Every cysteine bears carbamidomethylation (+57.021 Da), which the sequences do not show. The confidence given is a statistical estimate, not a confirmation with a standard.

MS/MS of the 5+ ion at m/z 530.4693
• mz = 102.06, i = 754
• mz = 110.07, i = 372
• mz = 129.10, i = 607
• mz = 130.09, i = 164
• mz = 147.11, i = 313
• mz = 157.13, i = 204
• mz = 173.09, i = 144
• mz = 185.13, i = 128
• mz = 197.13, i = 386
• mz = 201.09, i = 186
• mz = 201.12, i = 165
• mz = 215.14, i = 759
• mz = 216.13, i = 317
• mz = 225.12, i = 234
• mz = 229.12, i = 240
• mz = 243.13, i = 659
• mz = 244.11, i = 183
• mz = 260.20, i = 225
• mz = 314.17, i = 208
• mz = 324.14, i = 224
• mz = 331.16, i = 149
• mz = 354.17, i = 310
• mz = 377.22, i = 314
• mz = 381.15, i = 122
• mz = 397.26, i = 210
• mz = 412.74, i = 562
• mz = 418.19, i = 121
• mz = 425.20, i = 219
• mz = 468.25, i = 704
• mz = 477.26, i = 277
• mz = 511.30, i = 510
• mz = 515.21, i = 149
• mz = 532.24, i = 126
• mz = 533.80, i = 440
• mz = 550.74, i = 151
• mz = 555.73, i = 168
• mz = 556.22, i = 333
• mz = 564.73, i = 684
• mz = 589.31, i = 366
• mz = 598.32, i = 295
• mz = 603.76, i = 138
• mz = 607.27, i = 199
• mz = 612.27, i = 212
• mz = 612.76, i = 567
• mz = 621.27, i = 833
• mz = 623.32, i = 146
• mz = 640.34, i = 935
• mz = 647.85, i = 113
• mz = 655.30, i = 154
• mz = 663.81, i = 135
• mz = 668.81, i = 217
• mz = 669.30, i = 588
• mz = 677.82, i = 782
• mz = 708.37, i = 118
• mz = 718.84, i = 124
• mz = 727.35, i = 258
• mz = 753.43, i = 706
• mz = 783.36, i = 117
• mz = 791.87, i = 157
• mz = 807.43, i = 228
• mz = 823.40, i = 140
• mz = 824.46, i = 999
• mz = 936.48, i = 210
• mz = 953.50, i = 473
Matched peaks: 102.06 (immonium E), 110.07 (immonium H), 129.10 (y1-H2O), 130.09 (y1-NH3), 147.11 (y1), 157.13 (AL-CO internal), 185.13 (AL internal), 201.09 (b4-NH3^2), 201.12 (VE-CO internal), 215.14 (EL-CO internal), 216.13 (b2), 225.12 (EL-H2O internal), 229.12 (VE internal), 243.13 (EL internal), 260.20 (y2), 314.17 (LEA internal), 324.14 (b6^2), 331.16 (b3), 377.22 (y6^2), 381.15 (ENH internal), 397.26 (y3), 412.74 (y7^2), 418.19 (b4), 468.25 (y8-H2O^2), 477.26 (y8^2), 511.30 (y4), 515.21 (b5-NH3), 532.24 (b5), 533.80 (y9^2), 555.73 (b11-H2O^2), 556.22 (b11-NH3^2), 564.73 (b11^2), 589.31 (y10-H2O^2), 598.32 (y10^2), 612.27 (b12-H2O^2), 612.76 (b12-NH3^2), 621.27 (b12^2), 623.32 (y5-NH3), 640.34 (y5), 647.85 (y11^2), 668.81 (b13-H2O^2), 669.30 (b13-NH3^2), 677.82 (b13^2), 718.84 (b14-NH3^2), 727.35 (b14^2), 753.43 (y6), 783.36 (b15-NH3^2), 791.87 (b15^2), 807.43 (y7-NH3), 824.46 (y7), 936.48 (y8-NH3), 953.50 (y8)
Top hit: SKDSNDGSEHALLVELEALENHLK 0.99
Modified residues: none | Calculated mass: 2647.3089 Da | Share of listed intensity explained: 89% | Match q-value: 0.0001 | From protein: Glutathione S-transferase DHAR1, mitochondrial (DHAR1, Q9FWR4) | Taxon: Arabidopsis thaliana | Precursor neutral mass: 2647.310 Da

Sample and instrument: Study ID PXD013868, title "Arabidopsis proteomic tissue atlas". Origin (species): Arabidopsis thaliana. Sample conditions: strain: Columbia-0; genotype: wild type. Digest: trypsin. MS/MS on Q Exactive HF, fragmentation by HCD.